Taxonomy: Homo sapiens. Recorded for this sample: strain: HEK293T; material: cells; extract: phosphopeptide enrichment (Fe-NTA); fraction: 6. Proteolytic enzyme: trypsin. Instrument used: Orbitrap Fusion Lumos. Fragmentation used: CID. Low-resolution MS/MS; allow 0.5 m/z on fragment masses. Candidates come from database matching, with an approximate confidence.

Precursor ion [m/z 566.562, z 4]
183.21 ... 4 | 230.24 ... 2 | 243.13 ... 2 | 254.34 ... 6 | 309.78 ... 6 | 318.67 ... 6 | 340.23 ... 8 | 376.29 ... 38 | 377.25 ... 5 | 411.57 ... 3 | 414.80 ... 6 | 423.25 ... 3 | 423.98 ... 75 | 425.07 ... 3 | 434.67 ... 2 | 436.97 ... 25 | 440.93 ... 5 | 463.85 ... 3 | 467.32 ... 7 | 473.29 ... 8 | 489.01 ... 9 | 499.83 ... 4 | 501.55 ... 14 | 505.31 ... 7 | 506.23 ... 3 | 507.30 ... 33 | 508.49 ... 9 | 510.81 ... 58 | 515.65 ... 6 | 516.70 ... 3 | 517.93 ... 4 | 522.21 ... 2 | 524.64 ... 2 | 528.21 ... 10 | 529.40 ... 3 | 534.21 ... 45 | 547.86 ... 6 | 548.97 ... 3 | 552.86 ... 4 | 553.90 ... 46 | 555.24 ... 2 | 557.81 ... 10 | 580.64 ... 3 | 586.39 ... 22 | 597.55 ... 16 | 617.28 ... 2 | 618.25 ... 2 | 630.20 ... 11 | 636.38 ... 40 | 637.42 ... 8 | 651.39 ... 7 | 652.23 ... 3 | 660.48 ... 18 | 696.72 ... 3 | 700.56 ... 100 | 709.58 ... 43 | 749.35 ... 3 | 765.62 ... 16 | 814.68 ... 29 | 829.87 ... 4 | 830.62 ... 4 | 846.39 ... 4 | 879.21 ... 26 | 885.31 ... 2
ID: (+229.16)-AVDK(+229.16)PPS(+79.97)PSPIEMK(+229.16)
Confidence: very likely
Also possible: (+229.16)-AVDK(+229.16)PPSPS(+79.97)PIEMK(+229.16) (long shot)
The fragments leave the site open.
Formula: C90[13C]12H171N19[15N]3O30PS
Monoisotopic mass: 2262.2303 Da
Source protein: BCL11 transcription factor A (BCL11A, Q9H165)
Ions assigned for the leading candidate:
376.29  y1
507.30  y2
636.38  y3
846.39  y5
423.98  y5(2+)
436.97  b4(2+)
534.21  b6(2+)
709.58  b9(2+)
814.68  b11(2+)
879.21  b12(2+)
660.48  b9-H3PO4(2+)
700.56  b9-H2O(2+)
765.62  b11-H3PO4(2+)
377.25  y1+i
508.49  y2+i
637.42  y3+i